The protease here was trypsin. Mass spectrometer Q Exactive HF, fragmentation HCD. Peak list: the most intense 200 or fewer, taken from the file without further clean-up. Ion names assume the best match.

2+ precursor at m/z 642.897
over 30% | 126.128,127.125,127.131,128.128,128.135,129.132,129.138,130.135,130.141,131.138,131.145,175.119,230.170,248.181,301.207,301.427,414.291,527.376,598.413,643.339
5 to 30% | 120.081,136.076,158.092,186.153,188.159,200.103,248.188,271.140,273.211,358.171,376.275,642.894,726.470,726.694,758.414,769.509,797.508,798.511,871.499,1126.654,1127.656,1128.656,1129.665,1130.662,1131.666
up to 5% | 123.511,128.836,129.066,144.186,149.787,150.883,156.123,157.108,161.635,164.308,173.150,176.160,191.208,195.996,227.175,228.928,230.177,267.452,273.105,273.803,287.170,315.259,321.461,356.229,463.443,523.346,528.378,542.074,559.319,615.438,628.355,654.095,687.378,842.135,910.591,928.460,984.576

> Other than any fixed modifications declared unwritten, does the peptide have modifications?
Affirmative: a TMT 6/10/11-plex tag on the N-terminus.

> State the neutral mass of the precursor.
Neutral mass: 1283.779 Da; formula: (m/z − 1.00728) × 2.

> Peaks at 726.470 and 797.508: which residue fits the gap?
That is a gap of 71.038, so it matches alanine (A) (residue mass 71.037).

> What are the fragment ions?
175.119  y1+ +R
559.319  y5+
687.378  y6+ +Q
758.414  y7+ +A
871.499  y8+ +L
984.576  y9+ +L
301.207  b1+ +(tmt)-A
414.291  b2+ +L
527.376  b3+ +L
598.413  b4+ +A
726.470  b5+ +Q
797.508  b6+ +A
910.591  b7+ +I
157.108  y1-H2O+
158.092  y1-NH3+
358.171  y3-NH3+
273.211  a1+
769.509  a6+
642.894  parent++
200.103  int AQ
227.175  int LL
271.140  int AQA
230.170  tag ion
126.128  tag reporter
127.125  tag reporter
127.131  tag reporter
128.128  tag reporter
128.135  tag reporter
129.132  tag reporter
129.138  tag reporter
130.135  tag reporter
130.141  tag reporter
131.138  tag reporter
131.145  tag reporter
528.378  b3+ 13C
798.511  b6+ 13C

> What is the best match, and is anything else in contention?
(tmt)-ALLAQAIAER, 99%

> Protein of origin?
RAB6-interacting golgin (Gorab, Q8BRM2), residues 165 to 174.

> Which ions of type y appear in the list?
y1, y5, y6, y7, y8 and y9.

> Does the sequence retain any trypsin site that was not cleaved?
None present.

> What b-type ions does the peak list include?
b1, b2, b3, b4, b5, b6 and b7.